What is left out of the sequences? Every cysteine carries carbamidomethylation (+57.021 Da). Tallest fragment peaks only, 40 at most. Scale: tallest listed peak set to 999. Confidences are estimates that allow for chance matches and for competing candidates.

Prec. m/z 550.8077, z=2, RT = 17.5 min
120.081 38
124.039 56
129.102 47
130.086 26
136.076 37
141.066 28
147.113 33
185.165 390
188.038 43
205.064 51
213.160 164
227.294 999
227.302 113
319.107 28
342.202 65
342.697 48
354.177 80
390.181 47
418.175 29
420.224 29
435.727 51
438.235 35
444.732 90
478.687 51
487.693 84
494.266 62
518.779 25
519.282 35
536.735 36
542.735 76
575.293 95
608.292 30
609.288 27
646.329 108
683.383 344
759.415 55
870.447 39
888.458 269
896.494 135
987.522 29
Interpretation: LVELAHQYK [confident, 99%]
Monoisotopic mass: 1099.6026 Da
Precursor error: -1.6 ppm
Explained intensity: 40%
Backbone bonds with an ion: 7 of 8
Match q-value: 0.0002
From protein: Apolipoprotein B-100 (APOB, P04114)
Taxon: Homo sapiens
Observed mass: 1099.601 Da
Order taken from the database: Q7-Y8
Interpreted peaks: y1-H2O = 129.102, y1-NH3 = 130.086, Y immonium = 136.076, y1 = 147.113, a2 = 185.165, b2 = 213.160, b3 = 342.202, y3-H2O = 420.224, y7-H2O++ = 435.727, y3 = 438.235, y7++ = 444.732, y8++ = 494.266, y4 = 575.293, y5 = 646.329, y6 = 759.415, y7-H2O = 870.447, y7 = 888.458, y8 = 987.522

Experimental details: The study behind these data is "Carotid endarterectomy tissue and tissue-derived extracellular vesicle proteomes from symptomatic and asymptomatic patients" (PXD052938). Source organism: Homo sapiens. Enzymatic digestion was performed using trypsin. The measurements used Orbitrap Exploris 480 as the mass spectrometer and HCD for fragmentation.